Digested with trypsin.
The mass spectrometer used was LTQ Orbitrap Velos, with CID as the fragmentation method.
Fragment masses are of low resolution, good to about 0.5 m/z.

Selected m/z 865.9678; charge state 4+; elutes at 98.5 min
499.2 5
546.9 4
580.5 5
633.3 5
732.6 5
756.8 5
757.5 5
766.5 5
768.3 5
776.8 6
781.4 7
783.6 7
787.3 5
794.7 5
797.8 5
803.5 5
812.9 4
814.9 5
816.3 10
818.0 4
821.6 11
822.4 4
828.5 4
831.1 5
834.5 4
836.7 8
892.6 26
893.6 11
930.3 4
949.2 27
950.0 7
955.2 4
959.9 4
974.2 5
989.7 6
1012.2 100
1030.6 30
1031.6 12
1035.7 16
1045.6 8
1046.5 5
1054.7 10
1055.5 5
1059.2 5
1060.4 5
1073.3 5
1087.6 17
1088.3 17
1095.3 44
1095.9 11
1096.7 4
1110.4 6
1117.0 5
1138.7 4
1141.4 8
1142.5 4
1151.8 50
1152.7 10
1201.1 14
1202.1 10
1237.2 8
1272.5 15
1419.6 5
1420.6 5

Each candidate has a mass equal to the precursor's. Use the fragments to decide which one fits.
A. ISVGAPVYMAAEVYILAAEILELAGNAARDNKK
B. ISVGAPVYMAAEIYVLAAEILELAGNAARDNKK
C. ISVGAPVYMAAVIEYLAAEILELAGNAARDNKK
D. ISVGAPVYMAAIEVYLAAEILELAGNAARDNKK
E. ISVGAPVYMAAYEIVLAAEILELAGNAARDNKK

C - ISVGAPVYMAAVIEYLAAEILELAGNAARDNKK. Matched b and y fragment ions: 17 for A, 17 for B, 21 for C, 18 for D and 17 for E.

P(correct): 0.99
What each peak is: b8 = 787.3, y15++ = 821.6, y17++ = 892.6, y18++ = 949.2, y28+++ = 1012.2, y19++ = 1030.6, y29+++ = 1035.7, y30+++ = 1054.7, b21++ = 1088.3, y20++ = 1095.3, y21++ = 1151.8, y22++ = 1201.1, y24++ or b13 = 1272.5